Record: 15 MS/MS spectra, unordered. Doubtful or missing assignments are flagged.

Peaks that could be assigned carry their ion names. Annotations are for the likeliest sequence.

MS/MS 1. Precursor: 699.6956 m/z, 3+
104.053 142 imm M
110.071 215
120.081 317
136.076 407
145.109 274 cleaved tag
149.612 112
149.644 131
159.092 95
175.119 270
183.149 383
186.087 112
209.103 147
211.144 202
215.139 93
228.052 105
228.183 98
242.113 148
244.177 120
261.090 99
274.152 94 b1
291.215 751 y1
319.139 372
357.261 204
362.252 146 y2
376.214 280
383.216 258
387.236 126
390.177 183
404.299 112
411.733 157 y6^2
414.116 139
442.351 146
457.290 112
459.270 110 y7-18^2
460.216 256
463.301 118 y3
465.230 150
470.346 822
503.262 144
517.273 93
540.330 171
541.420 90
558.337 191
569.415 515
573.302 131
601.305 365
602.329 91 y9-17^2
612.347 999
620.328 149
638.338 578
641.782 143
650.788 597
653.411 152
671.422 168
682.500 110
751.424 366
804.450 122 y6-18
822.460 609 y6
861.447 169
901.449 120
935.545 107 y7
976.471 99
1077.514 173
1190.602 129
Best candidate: [+144.1021]-Q[+0.9840]EAQSTSRELEVMTAK[+144.1021], 20%; else [+144.1021]-QEAQSTSRELEVMTAK[+144.1021] selected as M+1, 15%; else another sequence or form, 65%
A deamidated peptide is hard to tell from a heavier isotope of the unmodified one.

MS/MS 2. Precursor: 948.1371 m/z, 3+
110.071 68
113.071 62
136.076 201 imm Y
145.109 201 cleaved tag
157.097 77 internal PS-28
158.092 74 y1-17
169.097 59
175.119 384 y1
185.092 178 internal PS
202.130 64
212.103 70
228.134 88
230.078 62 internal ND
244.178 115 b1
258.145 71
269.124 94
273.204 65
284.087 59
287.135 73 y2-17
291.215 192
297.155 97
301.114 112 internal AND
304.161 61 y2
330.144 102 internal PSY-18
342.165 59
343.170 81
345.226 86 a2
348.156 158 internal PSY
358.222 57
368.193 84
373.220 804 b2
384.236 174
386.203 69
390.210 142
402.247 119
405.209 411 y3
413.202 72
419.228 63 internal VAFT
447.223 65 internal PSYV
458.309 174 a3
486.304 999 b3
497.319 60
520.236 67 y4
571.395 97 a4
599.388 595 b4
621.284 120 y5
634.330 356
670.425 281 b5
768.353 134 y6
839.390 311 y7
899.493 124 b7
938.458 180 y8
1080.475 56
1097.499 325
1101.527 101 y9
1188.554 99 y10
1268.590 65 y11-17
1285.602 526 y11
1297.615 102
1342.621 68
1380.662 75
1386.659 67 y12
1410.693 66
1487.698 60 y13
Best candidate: [+144.1021]-VEIIANDQGN[+0.9840]RTTPSYVAFTDTER, 60%; else [+144.1021]-VEIIANDQ[+0.9840]GNRTTPSYVAFTDTER, 20%; else [+144.1021]-VEIIANDQGNRTTPSYVAFTDTER selected as M+1, 10%
A deamidated peptide is hard to tell from a heavier isotope of the unmodified one.

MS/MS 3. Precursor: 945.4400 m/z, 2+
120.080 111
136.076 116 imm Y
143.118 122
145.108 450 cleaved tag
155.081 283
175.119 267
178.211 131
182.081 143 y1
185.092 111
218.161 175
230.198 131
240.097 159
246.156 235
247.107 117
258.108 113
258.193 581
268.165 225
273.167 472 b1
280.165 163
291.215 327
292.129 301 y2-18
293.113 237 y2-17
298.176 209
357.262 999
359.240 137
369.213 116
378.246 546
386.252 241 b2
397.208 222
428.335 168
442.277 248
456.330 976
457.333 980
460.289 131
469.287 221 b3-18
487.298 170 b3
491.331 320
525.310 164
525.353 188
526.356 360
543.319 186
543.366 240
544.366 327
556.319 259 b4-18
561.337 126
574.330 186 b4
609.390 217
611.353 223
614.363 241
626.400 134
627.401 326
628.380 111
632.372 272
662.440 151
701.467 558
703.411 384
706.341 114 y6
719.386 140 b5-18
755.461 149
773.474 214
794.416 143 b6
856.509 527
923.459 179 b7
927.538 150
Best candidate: [+144.1021]-QITSYGETC[+57.0215]PGLEQY, 99%
Monoisotopic mass: 1888.8635 Da

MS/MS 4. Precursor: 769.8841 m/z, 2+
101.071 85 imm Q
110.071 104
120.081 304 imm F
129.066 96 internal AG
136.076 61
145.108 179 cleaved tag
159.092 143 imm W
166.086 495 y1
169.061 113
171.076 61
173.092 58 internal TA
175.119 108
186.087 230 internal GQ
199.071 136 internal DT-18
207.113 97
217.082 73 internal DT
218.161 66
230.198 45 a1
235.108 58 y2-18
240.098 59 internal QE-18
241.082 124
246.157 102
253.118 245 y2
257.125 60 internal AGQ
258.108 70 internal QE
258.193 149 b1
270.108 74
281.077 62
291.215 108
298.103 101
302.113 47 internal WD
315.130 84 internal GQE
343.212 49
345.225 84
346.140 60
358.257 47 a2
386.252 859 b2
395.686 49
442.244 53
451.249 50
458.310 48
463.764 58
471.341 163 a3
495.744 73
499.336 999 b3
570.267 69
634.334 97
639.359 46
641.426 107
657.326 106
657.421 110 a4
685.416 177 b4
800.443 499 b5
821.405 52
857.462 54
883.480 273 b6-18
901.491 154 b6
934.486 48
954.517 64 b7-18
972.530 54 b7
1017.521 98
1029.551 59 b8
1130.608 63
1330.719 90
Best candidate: [+144.1021]-LQIWDTAGQESF, 99%
Monoisotopic mass: 1537.7535 Da

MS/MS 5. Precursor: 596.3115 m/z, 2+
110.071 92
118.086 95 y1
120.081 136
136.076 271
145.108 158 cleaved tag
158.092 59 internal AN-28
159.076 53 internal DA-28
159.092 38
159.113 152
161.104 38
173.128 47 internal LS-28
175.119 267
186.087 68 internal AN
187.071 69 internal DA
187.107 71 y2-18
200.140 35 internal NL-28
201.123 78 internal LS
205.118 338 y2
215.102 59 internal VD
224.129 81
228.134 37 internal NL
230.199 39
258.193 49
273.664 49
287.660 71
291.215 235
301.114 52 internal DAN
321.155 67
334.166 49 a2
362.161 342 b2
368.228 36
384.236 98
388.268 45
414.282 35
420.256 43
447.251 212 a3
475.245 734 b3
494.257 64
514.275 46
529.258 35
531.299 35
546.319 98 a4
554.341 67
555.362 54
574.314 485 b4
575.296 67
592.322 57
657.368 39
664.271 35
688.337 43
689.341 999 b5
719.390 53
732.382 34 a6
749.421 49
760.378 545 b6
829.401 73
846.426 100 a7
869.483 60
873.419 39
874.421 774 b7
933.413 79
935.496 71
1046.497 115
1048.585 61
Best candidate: [+144.1021]-GC[+57.0215]IVDANLSV, 99%
Monoisotopic mass: 1190.6087 Da

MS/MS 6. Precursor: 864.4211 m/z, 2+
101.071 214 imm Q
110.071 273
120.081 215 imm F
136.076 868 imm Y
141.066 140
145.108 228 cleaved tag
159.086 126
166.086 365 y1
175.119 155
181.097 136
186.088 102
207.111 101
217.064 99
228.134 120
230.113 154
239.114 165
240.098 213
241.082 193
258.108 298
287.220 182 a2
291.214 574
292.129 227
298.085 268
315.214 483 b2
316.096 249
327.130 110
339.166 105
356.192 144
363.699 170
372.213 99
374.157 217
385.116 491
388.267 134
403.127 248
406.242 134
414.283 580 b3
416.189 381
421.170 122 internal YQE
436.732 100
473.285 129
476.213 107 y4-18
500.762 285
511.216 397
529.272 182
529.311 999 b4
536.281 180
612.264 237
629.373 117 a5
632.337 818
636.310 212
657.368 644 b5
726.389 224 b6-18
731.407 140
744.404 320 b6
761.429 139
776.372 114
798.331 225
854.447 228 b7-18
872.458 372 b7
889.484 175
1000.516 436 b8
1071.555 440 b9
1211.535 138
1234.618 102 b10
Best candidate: [+144.1021]-GIVDQSQQAYQEAF, 99%
Monoisotopic mass: 1726.8284 Da

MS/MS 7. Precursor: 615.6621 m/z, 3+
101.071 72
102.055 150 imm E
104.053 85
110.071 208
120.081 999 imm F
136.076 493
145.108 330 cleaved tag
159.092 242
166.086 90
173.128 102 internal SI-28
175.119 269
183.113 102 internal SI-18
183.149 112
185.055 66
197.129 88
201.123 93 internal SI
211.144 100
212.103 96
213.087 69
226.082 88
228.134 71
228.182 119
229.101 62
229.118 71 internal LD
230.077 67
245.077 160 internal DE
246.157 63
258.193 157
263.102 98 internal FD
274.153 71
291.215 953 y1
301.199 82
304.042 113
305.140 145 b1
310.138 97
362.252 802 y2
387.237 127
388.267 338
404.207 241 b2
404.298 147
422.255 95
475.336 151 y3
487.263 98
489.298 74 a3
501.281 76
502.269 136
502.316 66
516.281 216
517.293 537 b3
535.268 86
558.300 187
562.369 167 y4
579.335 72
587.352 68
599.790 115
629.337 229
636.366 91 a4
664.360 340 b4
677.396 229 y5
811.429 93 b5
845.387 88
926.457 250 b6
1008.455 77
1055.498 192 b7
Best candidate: [+144.1021]-C[+57.0215]VLFFDELDSIAK[+144.1021], 99%
Monoisotopic mass: 1843.9634 Da

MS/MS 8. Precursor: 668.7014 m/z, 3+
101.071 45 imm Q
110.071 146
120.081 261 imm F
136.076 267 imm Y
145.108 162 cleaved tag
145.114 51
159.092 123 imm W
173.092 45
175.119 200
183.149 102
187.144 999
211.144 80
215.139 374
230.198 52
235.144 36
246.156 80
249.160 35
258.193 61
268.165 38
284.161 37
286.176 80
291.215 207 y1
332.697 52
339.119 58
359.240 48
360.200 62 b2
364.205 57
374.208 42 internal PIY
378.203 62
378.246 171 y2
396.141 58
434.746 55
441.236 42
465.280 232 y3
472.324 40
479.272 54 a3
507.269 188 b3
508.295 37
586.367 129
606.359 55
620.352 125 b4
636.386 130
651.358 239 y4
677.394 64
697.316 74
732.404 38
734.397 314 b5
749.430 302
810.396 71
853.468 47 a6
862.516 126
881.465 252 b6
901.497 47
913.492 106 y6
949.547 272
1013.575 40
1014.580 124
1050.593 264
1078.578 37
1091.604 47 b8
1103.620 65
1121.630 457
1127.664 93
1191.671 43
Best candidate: [+144.1021]-SQFINFPIYVWSSK[+144.1021], 99%
Monoisotopic mass: 2003.0760 Da

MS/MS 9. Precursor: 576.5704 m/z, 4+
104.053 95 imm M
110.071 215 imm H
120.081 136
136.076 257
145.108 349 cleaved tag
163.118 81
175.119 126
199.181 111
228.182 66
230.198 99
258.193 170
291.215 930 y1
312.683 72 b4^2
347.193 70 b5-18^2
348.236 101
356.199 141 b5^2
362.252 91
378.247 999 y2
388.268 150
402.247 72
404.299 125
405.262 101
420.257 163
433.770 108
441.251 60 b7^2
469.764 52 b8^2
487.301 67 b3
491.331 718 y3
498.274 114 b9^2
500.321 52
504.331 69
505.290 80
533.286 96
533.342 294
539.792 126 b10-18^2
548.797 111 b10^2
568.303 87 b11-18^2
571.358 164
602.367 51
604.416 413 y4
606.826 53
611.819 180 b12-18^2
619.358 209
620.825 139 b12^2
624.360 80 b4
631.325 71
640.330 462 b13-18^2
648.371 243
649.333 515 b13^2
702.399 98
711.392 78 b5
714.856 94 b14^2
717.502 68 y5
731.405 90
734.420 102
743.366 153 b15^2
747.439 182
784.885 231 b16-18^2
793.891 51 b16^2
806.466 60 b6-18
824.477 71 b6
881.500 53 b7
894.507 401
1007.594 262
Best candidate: [+144.1021]-QLTHSLGGGTGSGMGTLLISK[+144.1021], 95%
Monoisotopic mass: 2302.2559 Da

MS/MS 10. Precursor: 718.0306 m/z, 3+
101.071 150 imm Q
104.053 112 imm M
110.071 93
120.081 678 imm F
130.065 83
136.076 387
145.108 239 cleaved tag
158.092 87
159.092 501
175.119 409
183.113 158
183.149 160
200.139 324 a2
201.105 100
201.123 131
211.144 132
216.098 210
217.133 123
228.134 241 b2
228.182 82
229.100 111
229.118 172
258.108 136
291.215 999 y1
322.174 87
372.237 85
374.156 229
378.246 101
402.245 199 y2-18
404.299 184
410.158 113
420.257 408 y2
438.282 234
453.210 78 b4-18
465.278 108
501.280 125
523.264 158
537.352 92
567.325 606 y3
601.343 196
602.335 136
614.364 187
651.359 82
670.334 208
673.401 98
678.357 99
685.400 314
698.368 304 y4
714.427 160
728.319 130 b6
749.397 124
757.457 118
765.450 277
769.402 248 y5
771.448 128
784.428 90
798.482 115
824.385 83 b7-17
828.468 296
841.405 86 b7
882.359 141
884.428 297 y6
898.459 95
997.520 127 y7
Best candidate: NLDQEQLSQVLDAMFEK[+144.1021], 99%
Monoisotopic mass: 2151.0640 Da

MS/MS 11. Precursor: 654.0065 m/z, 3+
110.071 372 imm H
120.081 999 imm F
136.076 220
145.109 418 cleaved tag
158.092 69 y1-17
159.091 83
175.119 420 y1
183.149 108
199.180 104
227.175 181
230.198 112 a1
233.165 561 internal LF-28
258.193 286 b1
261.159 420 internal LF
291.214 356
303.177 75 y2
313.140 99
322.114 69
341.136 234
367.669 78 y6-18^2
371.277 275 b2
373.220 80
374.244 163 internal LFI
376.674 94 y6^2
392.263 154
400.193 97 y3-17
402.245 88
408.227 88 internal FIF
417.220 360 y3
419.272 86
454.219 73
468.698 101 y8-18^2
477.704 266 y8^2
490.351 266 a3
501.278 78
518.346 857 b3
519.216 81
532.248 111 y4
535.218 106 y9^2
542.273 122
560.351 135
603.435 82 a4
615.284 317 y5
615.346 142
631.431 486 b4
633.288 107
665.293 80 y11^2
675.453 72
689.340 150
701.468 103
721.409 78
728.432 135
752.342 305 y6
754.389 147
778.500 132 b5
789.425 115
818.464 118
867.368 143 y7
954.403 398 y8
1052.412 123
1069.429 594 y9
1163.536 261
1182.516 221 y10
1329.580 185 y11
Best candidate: [+144.1021]-ILFIFIDSDHT[-18.0106]DNQR, 85%; else [+144.1021]-ILFIFIDSDHTD[-18.0106]NQR, 5%
Same sequence; the site is what is uncertain.
Monoisotopic mass: 1958.9972 Da

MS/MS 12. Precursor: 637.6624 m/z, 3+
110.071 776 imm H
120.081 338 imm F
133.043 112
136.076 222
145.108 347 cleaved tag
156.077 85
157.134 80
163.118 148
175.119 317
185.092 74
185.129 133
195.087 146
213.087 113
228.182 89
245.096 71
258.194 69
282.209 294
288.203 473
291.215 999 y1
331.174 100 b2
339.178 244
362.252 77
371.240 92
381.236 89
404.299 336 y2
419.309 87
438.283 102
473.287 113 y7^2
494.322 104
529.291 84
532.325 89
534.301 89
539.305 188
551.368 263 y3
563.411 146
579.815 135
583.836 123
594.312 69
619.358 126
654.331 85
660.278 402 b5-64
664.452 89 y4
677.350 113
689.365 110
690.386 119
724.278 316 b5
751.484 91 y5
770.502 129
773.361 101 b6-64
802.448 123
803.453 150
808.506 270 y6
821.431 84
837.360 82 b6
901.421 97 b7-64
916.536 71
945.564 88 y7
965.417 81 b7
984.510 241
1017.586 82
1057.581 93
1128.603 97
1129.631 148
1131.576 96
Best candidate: [+144.1021]-GEM[+15.9949]MDLQHGSLFLK[+144.1021] selected as M+1, 55%; else [+144.1021]-GEMM[+15.9949]DLQHGSLFLK[+144.1021] selected as M+1, 40%
Same sequence; the site is what is uncertain.

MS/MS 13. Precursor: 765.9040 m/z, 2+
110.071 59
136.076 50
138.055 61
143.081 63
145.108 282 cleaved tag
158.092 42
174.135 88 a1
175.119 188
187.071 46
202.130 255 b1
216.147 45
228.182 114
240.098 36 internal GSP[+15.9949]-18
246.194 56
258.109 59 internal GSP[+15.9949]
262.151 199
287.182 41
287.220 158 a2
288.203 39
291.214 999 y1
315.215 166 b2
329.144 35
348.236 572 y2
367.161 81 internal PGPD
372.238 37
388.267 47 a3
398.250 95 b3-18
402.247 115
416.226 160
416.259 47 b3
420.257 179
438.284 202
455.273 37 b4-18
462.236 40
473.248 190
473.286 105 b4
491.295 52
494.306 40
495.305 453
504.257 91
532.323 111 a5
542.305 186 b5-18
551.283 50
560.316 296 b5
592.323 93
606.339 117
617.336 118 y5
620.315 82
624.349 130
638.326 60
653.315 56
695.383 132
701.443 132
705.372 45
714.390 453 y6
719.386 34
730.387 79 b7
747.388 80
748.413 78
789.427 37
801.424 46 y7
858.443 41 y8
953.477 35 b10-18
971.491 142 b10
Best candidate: [+144.1021]-GLTGSP[+15.9949]GSPGPDGK[+144.1021], 70%; else another sequence or form, 30%

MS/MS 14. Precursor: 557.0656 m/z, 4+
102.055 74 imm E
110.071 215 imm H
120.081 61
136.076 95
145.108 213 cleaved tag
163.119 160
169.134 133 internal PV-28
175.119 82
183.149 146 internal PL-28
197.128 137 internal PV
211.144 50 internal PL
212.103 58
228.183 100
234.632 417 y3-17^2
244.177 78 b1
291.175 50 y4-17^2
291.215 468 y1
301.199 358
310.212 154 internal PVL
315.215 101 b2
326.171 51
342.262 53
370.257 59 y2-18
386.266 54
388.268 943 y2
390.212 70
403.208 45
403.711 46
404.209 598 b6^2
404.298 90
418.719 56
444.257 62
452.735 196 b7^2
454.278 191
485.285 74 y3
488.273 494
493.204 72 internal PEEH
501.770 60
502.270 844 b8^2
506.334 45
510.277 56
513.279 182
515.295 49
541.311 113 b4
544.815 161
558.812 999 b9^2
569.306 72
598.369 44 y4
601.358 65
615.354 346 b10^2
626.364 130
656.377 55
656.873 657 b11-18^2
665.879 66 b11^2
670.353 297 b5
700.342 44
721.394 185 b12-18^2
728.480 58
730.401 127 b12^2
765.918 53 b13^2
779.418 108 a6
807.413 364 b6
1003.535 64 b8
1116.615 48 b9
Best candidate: [+144.1021]-VAPEEHPVLLTEAPLN[-17.0265]PK[+144.1021], 75%; else another sequence or form, 25%

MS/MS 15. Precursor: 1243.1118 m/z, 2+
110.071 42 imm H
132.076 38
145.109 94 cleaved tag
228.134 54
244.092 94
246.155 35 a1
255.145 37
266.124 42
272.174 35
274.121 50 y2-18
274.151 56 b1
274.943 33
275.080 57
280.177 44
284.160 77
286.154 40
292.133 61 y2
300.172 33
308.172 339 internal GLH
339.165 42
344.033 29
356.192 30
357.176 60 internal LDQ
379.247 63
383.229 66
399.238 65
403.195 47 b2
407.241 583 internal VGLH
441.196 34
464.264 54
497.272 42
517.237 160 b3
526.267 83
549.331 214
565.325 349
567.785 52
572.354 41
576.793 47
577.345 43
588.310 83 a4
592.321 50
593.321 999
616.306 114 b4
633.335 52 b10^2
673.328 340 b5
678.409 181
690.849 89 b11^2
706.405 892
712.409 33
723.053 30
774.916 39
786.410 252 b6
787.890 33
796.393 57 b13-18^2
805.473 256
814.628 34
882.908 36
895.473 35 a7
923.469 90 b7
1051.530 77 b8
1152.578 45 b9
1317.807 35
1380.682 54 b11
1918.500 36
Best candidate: [+144.1021]-EENVGLHQTLDQTLNELNC[+57.0215]I selected as M+1, 95%
Monoisotopic mass: 2483.2084 Da

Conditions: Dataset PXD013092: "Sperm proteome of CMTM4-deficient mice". The sample was prepared from Mus musculus. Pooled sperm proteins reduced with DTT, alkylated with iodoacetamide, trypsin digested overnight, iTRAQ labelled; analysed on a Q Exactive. The sample: material: sperm; itraq mix: Cmtm4 knockout and wild type. The digest was prepared with trypsin. For these measurements the instrument was Q Exactive.